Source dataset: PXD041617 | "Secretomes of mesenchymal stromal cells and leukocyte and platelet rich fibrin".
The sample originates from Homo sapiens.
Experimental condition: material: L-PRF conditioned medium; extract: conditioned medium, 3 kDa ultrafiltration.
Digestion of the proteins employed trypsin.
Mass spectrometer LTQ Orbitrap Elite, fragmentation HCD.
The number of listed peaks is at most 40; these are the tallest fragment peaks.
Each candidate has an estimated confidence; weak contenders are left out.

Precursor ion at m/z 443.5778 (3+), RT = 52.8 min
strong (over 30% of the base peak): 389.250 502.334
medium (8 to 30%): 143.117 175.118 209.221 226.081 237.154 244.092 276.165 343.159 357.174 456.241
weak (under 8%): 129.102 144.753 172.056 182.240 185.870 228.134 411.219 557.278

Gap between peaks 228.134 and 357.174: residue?
A residue mass of 129.043, that of glutamate (E), matches the observed gap of 129.040.

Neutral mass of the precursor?
In daltons, 1327.712, from (m/z − 1.00728) × 3.

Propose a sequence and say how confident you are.
INEVENQILTR
Posterior probability: 0.99

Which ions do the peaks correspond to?
175.118 (y1); 226.081 (int(NE-H2O)); 228.134 (b2); 244.092 (int(NE)); 276.165 (y2); 343.159 (int(NEV)); 357.174 (b3); 389.250 (y3); 456.241 (b4); 502.334 (y4)

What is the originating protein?
Alpha-actinin-1 (ACTN1, P12814), residues 728 to 738; the same sequence is also encoded elsewhere (other genes: 1).

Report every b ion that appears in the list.
b2, b3 and b4.

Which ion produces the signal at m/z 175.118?
At m/z 175.118: y1, corresponding to the last residue (R), charge 1+.

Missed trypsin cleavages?
No, none.